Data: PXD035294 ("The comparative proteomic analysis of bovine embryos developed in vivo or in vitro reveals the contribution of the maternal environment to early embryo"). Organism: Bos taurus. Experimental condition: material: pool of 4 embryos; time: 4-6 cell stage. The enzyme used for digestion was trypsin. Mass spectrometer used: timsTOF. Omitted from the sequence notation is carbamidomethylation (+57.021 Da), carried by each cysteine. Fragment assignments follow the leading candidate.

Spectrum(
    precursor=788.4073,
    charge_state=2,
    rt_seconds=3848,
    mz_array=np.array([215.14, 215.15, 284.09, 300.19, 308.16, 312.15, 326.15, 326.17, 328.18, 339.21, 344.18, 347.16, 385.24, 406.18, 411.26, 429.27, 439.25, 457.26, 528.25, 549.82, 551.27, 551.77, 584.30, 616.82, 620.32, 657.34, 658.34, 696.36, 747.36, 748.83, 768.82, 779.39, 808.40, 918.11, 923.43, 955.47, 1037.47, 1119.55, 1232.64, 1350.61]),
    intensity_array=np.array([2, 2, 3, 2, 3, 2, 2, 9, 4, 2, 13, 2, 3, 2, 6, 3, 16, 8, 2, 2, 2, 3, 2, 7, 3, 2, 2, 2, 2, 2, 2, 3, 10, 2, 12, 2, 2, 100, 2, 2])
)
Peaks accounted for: 215.14: a(2); 326.17: b(3)-H2O; 344.18: b(3); 411.26: internal TLPV; 439.25: b(4)-H2O; 457.26: b(4); 551.27: y(11)-H2O++; 551.77: y(11)-H2O++ M+1; 616.82: y(12)++; 620.32: y(6); 658.34: y(13)-H2O++; 779.39: precursor-H2O++; 808.40: y(8); 923.43: y(9); 1119.55: y(11); 1232.64: y(12)
Peptide call: ELTLPVDSTTLDGSK
Match confidence: highly likely
Other possibilities: nothing close
Chemical formula: C67H114N16O27 | Share of listed intensity explained: 79% | Source protein: KIAA0319 like (KIAA0319L, A0AAA9SJ57) | Species: Bos taurus | Precursor neutral mass: 1574.800 Da